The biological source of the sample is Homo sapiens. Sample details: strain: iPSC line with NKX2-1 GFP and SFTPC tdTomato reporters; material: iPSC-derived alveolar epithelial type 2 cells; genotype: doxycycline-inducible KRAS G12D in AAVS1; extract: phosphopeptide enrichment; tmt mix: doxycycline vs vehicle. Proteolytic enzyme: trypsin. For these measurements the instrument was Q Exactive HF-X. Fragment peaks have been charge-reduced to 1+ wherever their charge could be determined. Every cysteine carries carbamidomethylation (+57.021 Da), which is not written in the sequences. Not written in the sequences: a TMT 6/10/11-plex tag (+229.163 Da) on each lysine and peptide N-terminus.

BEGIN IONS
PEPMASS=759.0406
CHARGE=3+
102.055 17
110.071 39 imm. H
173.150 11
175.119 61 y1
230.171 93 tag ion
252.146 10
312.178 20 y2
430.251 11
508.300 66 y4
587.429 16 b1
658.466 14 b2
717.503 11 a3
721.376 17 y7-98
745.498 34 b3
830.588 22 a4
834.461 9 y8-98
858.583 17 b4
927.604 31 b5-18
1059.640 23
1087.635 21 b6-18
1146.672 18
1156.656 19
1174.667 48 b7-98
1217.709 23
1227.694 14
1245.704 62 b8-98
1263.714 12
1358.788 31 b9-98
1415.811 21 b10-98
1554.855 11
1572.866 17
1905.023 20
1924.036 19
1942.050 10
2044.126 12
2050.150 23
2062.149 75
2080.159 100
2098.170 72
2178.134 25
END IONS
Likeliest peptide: KASLSCS(ph)ALGSS(ph)PVHR (weak, 50%); alternatively KASLS(ph)CSALGSS(ph)PVHR (weak, 40%); alternatively KASLSCS(ph)ALGS(ph)SPVHR (very weak, 5%)
Species: Homo sapiens
Measured neutral mass: 2274.100 Da